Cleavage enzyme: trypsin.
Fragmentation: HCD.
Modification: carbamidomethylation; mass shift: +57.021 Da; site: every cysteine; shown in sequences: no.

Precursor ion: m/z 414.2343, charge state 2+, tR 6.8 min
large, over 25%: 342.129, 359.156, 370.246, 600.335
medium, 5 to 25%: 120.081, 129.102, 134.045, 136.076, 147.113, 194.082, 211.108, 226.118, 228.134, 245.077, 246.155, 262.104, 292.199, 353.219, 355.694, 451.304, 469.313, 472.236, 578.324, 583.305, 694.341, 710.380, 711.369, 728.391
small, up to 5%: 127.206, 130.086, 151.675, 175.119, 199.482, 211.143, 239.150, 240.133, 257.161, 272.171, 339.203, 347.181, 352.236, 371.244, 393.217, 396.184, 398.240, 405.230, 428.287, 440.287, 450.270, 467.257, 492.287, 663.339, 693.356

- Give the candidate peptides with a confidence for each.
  {"VQKLPQD": 0.99}

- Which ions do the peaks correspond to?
  - y1+, 134.045
- b2-NH3+, 211.108
- internal LP, 211.143
- internal PQ, 226.118
- b2+, 228.134
- y2-NH3+, 245.077
- internal QK, 257.161
- y2+, 262.104
- b3-NH3+, 339.203
- y3-NH3+, 342.129
- y6-H2O++, 355.694
- y3+, 359.156
- internal QKL, 370.246
- prec-H2O++, 405.230
- b4-H2O+, 451.304
- b4+, 469.313
- y4+, 472.236
- y5-NH3+, 583.305
- y5+, 600.335
- y6-H2O+, 710.380
- y6-NH3+, 711.369
- y6+, 728.391

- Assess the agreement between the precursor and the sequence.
  m/z calculated: 414.2347. Resulting error: -1.0 ppm.

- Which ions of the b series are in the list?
  b2 and b4.